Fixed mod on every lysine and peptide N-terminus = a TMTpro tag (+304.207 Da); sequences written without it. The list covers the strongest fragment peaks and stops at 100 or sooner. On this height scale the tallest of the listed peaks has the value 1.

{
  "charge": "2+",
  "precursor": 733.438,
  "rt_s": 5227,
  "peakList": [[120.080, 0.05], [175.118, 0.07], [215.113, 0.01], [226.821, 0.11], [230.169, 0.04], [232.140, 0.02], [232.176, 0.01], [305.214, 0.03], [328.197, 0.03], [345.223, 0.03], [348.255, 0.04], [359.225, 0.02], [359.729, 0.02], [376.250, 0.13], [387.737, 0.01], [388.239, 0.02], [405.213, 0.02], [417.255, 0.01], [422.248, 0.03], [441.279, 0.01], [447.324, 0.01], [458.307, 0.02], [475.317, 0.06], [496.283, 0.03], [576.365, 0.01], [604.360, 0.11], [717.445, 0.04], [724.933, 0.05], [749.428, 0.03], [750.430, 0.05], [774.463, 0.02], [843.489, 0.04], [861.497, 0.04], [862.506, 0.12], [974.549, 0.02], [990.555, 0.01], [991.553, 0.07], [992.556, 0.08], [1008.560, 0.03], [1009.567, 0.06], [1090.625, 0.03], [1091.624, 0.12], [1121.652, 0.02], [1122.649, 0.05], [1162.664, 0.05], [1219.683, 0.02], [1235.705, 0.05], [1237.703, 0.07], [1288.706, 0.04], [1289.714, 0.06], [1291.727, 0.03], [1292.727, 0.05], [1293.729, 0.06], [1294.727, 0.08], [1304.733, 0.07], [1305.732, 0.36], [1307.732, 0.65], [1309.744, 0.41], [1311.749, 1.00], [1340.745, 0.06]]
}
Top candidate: AVEIGSFLLGR
Confidence in the match: 0.99
Could also be: nothing close
Mods: only the fixed ones
Formula: C61[13C]7H113N15[15N]2O18
Matched intensity: 25%
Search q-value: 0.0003
Measured neutral mass: 1464.861 Da
Order taken from the database: none
Matched peaks: 376.25: b1+, 862.51: y8+, 604.36: b3+, 992.56: y9+ isotope, 991.55: y9+, 175.12: y1+, 475.32: b2+, 120.08: imm(F), 348.26: a1+, 843.49: b6-H2O+, 861.50: b6+, 717.45: b4+, 1008.56: b7+, 328.20: y3-NH3+, 749.43: y7+, 1090.63: y10+, 305.21: tag ion, 496.28: y9++, 345.22: y3+, 774.46: b5+, 1121.65: b8+, 232.14: y2+, 405.21: int(IGSF), 458.31: y4+, 447.32: a2+, 215.11: y2-NH3+, 990.56: b7-H2O+, 441.28: y4-NH3+, 576.37: a3+

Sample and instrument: The proteins underwent trypsin digestion. The data come from Orbitrap Fusion Lumos.